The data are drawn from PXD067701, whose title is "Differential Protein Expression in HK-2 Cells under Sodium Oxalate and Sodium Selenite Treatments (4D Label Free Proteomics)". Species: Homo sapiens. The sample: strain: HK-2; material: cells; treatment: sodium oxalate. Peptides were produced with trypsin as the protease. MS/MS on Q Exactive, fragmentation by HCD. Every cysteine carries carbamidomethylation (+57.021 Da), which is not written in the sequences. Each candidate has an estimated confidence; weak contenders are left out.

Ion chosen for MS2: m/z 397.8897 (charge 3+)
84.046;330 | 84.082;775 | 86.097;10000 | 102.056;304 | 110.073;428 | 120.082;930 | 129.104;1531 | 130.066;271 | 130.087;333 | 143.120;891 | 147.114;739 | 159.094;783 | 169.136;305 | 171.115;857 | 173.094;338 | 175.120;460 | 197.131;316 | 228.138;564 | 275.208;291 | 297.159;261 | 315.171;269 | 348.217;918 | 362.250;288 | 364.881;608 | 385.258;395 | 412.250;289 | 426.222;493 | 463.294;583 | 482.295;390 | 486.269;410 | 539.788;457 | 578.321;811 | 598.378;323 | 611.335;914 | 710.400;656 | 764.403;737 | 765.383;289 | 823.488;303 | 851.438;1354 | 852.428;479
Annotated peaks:
84.082  imm. K-NH3
86.097  imm. L/I
129.104  y1-H2O
130.087  y1-NH3
143.120  a2
147.114  y1
159.094  imm. W
171.115  b2
228.138  b3
275.208  y2
315.171  GGLS internal
362.250  y3
426.222  y7^2
463.294  y4
539.788  y10^2
578.321  y5
764.403  y6
851.438  y7
Shortlist:
1) IGGLSWDTSKK: almost certain, 99%
PTMs: none; Precursor mass error: +14.9 ppm; Backbone bonds with an ion: 10 of 10; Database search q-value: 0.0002; Protein: Heterogeneous nuclear ribonucleoprotein D-like (HNRNPDL, O14979); Protein's organism: Homo sapiens; Measured neutral mass: 1190.647 Da